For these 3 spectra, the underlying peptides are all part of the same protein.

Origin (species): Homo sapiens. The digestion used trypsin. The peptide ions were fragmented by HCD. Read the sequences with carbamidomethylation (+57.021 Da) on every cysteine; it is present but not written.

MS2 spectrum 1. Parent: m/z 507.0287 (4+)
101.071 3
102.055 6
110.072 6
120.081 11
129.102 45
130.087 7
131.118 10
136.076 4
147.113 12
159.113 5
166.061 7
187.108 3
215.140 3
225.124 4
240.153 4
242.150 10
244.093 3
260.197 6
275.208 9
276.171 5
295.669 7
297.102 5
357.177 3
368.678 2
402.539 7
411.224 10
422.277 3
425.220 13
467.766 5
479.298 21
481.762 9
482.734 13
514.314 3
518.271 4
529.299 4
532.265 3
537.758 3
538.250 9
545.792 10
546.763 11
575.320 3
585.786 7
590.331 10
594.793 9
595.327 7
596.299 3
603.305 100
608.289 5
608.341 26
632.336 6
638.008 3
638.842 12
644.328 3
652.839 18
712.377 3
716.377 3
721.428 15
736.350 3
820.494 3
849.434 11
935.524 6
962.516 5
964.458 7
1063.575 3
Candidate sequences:
  LQAERNHLQDVLEGFKK [0.99]
Marked peaks:
* 603.305 = b10++
* 129.102 = y1-H2O
* 608.341 = y5
* 479.298 = y4
* 652.839 = b11++
* 721.428 = y6
* 425.220 = b7++
* 147.113 = y1
* 120.081 = imm(F)
* 849.434 = b7
* 590.331 = y5-H2O
* 545.792 = b9++
* 242.150 = b2
* 275.208 = y2
* 481.762 = b8++
* 594.793 = b10-NH3++
* 595.327 = y15+++
* 402.539 = b10+++
* 130.087 = y1-NH3
* 295.669 = y5-H2O++
* 110.072 = imm(H)
* 102.055 = imm(E)
* 935.524 = y8
* 276.171 = FK internal
* 962.516 = b8
* 225.124 = b2-NH3
* 240.153 = y4++
* 244.093 = QD internal
* 638.008 = y16+++
* 644.328 = b11-NH3++
* 422.277 = y3
* 357.177 = LQD internal
* 712.377 = b6
* 101.071 = imm(Q)
* 820.494 = y7
* 1063.575 = y9

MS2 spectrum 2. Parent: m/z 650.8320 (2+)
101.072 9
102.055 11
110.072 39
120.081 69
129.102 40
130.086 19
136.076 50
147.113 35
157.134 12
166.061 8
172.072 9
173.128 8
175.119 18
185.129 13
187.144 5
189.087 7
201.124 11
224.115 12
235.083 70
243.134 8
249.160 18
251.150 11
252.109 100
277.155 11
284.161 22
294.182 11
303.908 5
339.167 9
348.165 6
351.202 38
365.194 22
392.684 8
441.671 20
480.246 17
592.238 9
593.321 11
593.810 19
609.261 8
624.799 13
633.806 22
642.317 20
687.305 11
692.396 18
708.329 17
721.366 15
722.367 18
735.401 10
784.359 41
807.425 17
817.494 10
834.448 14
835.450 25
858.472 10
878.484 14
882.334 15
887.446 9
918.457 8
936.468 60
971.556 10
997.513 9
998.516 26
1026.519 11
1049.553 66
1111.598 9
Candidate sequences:
  NHLQ(deam)DVLEGFK [0.99]
Marked peaks:
* 252.109 = b2
* 235.083 = b2-NH3
* 120.081 = imm(F)
* 1049.553 = y9
* 936.468 = y8
* 129.102 = y1-H2O
* 110.072 = imm(H)
* 351.202 = y3
* 147.113 = y1
* 365.194 = b3
* 642.317 = parent-NH3++
* 593.810 = y10++
* 130.086 = y1-NH3
* 692.396 = y6
* 807.425 = y7
* 480.246 = y4
* 708.329 = b6
* 224.115 = a2
* 102.055 = imm(E)
* 277.155 = y2-NH3
* 251.150 = HL internal
* 294.182 = y2
* 592.238 = b5-NH3
* 243.134 = LQ(deam) internal
* 609.261 = b5
* 918.457 = y8-H2O
* 348.165 = b3-NH3

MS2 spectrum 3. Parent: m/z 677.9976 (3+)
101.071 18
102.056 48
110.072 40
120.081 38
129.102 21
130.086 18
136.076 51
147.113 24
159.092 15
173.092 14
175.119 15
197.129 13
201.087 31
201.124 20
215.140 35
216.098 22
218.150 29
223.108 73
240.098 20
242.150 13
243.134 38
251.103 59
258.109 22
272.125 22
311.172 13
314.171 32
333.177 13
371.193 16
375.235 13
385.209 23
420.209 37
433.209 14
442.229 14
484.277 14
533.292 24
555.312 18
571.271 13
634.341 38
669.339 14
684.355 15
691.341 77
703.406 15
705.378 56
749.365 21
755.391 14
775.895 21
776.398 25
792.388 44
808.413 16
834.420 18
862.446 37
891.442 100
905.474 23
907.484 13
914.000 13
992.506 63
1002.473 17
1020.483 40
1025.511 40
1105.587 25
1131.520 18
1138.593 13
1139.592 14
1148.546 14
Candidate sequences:
  LEAAVAEAEQQ(deam)GEATLSDAK [0.98]
Marked peaks:
* 891.442 = y9
* 705.378 = y7
* 102.056 = imm(E)
* 1020.483 = y10
* 634.341 = y6
* 243.134 = b2
* 420.209 = y4
* 215.140 = a2
* 314.171 = b3
* 218.150 = y2
* 147.113 = y1
* 533.292 = y5
* 385.209 = b4
* 272.125 = EAA internal
* 258.109 = GEA internal
* 129.102 = y1-H2O
* 240.098 = GEA-H2O internal
* 201.124 = y2-NH3
* 130.086 = y1-NH3
* 1131.520 = y11-NH3
* 555.312 = b6
* 101.071 = imm(Q)
* 834.420 = y8
* 1002.473 = y10-H2O
* 371.193 = EAAV internal
* 684.355 = b7
* 484.277 = b5
* 755.391 = b8
* 1148.546 = y11
* 242.150 = AAV internal
* 333.177 = y3

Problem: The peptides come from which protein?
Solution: Keratin, type II cuticular Hb4 (KRT84, Q9NSB2).

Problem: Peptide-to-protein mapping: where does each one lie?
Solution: LQAERNHLQDVLEGFKK (235-251), NHLQDVLEGFK (240-250), LEAAVAEAEQQGEATLSDAK (405-424).

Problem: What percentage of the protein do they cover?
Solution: covered=37; length=600 residues; coverage=6%